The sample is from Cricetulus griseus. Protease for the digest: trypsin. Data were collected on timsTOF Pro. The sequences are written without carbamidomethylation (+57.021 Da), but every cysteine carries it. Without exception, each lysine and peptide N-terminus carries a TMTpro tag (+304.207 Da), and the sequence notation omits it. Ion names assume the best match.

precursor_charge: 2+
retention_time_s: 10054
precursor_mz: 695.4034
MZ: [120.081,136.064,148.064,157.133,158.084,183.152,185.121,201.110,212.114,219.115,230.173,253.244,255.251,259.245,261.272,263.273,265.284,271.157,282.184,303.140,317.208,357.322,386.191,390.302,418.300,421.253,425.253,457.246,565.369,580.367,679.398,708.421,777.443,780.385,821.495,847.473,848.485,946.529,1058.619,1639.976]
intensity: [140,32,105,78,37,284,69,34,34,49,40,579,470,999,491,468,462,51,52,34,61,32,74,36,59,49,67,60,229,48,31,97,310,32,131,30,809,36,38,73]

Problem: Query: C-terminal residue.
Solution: Glutamate, i.e. E.

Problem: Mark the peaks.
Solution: {"418.300": "b1", "565.369": "b2", "777.443": "b4", "848.485": "b5", "1058.619": "b7", "390.302": "a1", "282.184": "int APL", "120.081": "immonium F"}

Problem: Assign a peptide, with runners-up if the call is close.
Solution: LFPDAPLALE
Chance of being right: 98%

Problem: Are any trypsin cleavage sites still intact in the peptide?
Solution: There are none.